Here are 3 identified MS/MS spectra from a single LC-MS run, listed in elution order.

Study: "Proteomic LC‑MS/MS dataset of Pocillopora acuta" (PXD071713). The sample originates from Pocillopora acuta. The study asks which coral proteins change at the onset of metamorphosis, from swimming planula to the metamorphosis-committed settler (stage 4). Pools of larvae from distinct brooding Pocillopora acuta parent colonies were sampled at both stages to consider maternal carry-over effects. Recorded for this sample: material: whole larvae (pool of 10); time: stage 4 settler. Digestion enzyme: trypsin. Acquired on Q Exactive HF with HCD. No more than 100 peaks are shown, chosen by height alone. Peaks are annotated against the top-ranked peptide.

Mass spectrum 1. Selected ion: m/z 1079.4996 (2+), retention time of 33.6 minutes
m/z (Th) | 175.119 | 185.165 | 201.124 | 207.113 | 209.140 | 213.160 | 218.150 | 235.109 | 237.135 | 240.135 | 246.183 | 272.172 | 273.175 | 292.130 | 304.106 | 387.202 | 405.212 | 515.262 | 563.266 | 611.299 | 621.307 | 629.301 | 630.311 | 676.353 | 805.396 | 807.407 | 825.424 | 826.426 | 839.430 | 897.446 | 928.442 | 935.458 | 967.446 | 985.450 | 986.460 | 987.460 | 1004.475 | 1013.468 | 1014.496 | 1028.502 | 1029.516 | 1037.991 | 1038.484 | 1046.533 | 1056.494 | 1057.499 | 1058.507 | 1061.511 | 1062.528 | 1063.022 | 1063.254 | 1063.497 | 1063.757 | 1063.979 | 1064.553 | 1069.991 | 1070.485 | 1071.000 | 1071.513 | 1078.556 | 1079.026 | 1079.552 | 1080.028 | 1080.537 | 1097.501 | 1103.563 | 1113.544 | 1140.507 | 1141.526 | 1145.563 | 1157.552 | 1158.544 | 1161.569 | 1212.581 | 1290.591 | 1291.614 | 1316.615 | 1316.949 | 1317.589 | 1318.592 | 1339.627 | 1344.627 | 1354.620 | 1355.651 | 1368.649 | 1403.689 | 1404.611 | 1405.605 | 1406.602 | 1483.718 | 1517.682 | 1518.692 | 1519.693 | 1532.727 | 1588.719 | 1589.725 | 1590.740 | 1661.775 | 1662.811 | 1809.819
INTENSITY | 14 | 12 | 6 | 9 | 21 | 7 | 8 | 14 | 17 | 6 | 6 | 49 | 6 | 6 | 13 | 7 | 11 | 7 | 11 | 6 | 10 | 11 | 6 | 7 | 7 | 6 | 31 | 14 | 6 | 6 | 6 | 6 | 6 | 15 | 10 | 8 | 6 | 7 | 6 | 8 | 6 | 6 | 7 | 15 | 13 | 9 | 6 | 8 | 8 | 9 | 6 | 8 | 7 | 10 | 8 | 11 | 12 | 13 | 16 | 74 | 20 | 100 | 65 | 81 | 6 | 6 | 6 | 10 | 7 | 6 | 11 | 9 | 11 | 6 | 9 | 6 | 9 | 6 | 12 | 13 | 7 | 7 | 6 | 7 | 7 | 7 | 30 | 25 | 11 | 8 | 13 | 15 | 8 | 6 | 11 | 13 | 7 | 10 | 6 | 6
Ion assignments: [(207.113, "a2"), (235.109, "b2"), (292.130, "internal GYA"), (387.202, "b4-H2O"), (405.212, "b4"), (515.262, "y5"), (611.299, "y6-H2O"), (621.307, "b6-H2O"), (629.301, "y6"), (807.407, "y8-H2O"), (825.424, "y8"), (826.426, "y8 iso1"), (839.430, "b8"), (967.446, "y9-H2O"), (985.450, "y9"), (986.460, "y9 iso1"), (987.460, "y9 iso2"), (1056.494, "y10"), (1057.499, "y10 iso1"), (1058.507, "y10 iso2"), (1069.991, "prec-NH3++"), (1070.485, "prec-NH3++ iso1"), (1140.507, "y11-NH3"), (1157.552, "y11"), (1317.589, "y12"), (1318.592, "y12 iso1"), (1404.611, "y13"), (1405.605, "y13 iso1"), (1406.602, "y13 iso2"), (1517.682, "y14"), (1518.692, "y14 iso1"), (1519.693, "y14 iso2"), (1588.719, "y15"), (1589.725, "y15 iso1"), (1590.740, "y15 iso2")]
Candidate: SFLGYALSC(cam)TAC(cam)PVNSGHSK via the M+2 peak
Reliability: 98%
Theoretical neutral mass: 2154.9827 Da | Neutral mass: 2156.985 Da (M+2 peak)

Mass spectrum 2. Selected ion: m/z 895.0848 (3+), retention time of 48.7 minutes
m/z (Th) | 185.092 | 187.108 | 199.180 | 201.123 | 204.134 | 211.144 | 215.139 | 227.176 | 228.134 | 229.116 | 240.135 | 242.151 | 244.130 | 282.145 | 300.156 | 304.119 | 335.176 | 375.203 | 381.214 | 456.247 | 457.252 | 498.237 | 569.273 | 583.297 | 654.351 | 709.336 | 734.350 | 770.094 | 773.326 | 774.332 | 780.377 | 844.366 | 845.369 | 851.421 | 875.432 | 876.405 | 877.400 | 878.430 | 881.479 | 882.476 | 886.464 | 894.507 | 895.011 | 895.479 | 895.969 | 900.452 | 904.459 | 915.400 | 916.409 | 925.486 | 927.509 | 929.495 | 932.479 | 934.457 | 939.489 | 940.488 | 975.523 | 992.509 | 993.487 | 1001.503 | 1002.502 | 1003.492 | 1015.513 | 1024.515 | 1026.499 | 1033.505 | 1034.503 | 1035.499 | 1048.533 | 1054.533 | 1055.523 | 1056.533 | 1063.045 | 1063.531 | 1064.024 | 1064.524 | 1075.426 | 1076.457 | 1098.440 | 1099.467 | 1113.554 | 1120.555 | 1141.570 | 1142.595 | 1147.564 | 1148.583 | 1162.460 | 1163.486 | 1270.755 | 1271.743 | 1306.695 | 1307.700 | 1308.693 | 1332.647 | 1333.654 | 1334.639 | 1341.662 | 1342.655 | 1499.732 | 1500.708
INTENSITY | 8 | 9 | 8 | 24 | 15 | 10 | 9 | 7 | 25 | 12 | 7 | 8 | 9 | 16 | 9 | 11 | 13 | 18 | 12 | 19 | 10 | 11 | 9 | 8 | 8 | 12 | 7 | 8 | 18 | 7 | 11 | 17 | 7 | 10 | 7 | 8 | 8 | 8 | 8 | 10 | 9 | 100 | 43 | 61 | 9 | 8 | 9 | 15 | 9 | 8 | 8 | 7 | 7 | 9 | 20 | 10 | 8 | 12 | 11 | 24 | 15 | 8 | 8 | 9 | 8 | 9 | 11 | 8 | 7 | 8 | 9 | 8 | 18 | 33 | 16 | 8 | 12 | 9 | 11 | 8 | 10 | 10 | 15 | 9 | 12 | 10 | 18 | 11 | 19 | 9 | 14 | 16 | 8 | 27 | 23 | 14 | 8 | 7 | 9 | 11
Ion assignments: [(187.108, "y2-NH3"), (204.134, "y2"), (228.134, "b2"), (335.176, "y3"), (375.203, "b3"), (498.237, "y4"), (569.273, "y5"), (709.336, "y7-CH4SO"), (773.326, "y7"), (774.332, "y7 iso1"), (844.366, "y8"), (845.369, "y8 iso1"), (915.400, "y9"), (916.409, "y9 iso1"), (1034.503, "b10-H2O"), (1035.499, "b10-H2O iso1"), (1075.426, "y10"), (1147.564, "b11-H2O"), (1162.460, "y11"), (1332.647, "b13-H2O"), (1333.654, "b13-H2O iso1")]
Candidate: LNFVDFATGSLGQGLSC(cam)AAGM(ox)AYMGK via the M+1 peak
Reliability: 90%
Theoretical neutral mass: 2681.2288 Da | Neutral mass: 2682.233 Da (M+1 peak)

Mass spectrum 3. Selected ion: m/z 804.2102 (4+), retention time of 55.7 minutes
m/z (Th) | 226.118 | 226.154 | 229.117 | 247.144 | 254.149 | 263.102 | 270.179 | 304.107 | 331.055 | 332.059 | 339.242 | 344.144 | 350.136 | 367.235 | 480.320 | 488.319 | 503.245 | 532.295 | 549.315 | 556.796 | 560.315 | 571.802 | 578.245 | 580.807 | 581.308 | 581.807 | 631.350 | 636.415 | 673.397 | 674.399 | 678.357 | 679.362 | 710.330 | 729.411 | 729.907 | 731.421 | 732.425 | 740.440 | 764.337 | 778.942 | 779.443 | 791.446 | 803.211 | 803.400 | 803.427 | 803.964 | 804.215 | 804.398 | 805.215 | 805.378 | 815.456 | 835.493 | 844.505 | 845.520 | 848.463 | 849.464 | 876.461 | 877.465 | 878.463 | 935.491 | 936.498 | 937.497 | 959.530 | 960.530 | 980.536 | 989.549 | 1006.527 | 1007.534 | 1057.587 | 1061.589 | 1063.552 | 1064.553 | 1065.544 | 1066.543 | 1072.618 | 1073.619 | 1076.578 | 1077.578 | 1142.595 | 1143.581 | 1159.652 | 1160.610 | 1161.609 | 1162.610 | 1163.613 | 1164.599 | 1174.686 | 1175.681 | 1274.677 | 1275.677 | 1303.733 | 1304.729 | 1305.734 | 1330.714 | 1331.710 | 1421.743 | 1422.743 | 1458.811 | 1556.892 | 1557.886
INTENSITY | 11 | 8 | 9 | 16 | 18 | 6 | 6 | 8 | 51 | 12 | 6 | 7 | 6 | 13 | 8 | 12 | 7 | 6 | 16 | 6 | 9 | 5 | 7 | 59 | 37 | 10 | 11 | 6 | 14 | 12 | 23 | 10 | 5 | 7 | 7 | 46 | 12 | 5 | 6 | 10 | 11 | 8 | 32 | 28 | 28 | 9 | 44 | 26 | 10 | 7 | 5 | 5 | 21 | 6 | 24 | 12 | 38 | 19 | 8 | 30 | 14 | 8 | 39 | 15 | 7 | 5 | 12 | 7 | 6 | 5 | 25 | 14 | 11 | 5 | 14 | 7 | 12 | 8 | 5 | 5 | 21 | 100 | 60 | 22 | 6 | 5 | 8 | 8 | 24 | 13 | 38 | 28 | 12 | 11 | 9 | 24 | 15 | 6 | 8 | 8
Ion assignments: [(226.118, "internal PGA"), (226.154, "internal KP"), (247.144, "b2"), (254.149, "internal PGV"), (339.242, "internal LKP"), (367.235, "internal PGVI"), (480.320, "internal PGVII"), (532.295, "y4-NH3"), (549.315, "y4"), (560.315, "b5"), (571.802, "y11-H2O++"), (580.807, "y11++"), (581.308, "y11++ iso1"), (581.807, "y11++ iso2"), (673.397, "b6"), (674.399, "b6 iso1"), (678.357, "y5"), (679.362, "y5 iso1"), (729.411, "b13++"), (729.907, "b13++ iso1"), (778.942, "b14++"), (779.443, "b14++ iso1"), (791.446, "y6"), (835.493, "b15++"), (848.463, "y7"), (849.464, "y7 iso1"), (935.491, "y8"), (936.498, "y8 iso1"), (937.497, "y8 iso2"), (1006.527, "y9"), (1007.534, "y9 iso1"), (1061.589, "b9"), (1063.552, "y10"), (1064.553, "y10 iso1"), (1142.595, "y11-H2O"), (1143.581, "y11-NH3"), (1160.610, "y11"), (1161.609, "y11 iso1"), (1162.610, "y11 iso2"), (1163.613, "y11 iso3"), (1174.686, "b10"), (1175.681, "b10 iso1"), (1303.733, "b11"), (1304.729, "b11 iso1"), (1305.734, "b11 iso2"), (1330.714, "y13"), (1331.710, "y13 iso1"), (1556.892, "b14"), (1557.886, "b14 iso1")]
Candidate: VFLEALKPYIEPGVIIVGLPGASGLEFQVR via the M+2 peak
Reliability: 99%
Theoretical neutral mass: 3210.8057 Da | Neutral mass: 3212.812 Da (M+2 peak)